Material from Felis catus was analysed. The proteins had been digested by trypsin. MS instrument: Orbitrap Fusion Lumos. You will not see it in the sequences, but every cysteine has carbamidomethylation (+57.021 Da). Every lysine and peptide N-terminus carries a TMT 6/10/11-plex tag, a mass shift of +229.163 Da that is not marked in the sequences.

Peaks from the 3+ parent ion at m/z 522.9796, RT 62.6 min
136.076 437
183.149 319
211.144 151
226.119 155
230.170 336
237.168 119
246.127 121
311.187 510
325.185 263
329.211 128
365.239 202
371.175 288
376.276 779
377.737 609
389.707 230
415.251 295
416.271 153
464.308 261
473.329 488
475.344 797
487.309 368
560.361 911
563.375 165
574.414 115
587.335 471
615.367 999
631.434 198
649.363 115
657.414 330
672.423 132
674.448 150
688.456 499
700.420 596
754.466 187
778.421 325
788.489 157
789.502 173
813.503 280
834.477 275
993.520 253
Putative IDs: {"SVAQYTGGVVK": "99%"}
PTMs: only the fixed ones
Calculated monoisotopic mass: 1565.9183 Da
Error: -0.8 ppm
Explained intensity: 38%
Cleavages seen: 9 of 10
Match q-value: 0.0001
Protein: Alpha-MPP (PMPCA, A0ABI8A4T2)
Position in protein: 291-301
Protein's organism: Felis catus
Precursor neutral mass: 1565.917 Da
Residues whose order the peaks leave open: S1-V2
Fragment assignments:
136.076 437 immonium Y
183.149 319 ?
211.144 151 ?
226.119 155 ?
230.170 336 intact tag
237.168 119 ?
246.127 121 ?
311.187 510 ?
325.185 263 ?
329.211 128 ?
365.239 202 ?
371.175 288 ?
376.276 779 y1
377.737 609 ?
389.707 230 ?
415.251 295 ?
416.271 153 b2
464.308 261 ?
473.329 488 ?
475.344 797 y2
487.309 368 b3
560.361 911 ?
563.375 165 ?
574.414 115 y3
587.335 471 ?
615.367 999 b4
631.434 198 y4
649.363 115 ?
657.414 330 ?
672.423 132 ?
674.448 150 ?
688.456 499 y5
700.420 596 ?
754.466 187 ?
778.421 325 ?
788.489 157 ?
789.502 173 y6
813.503 280 ?
834.477 275 ?
993.520 253 b8
Apparently also in the isolation window: QTGAILPPSPK (3+), giving y2 473.329, y3 560.361, b4 587.335, y4 657.414, b5 700.420, y5 754.466, b6 813.503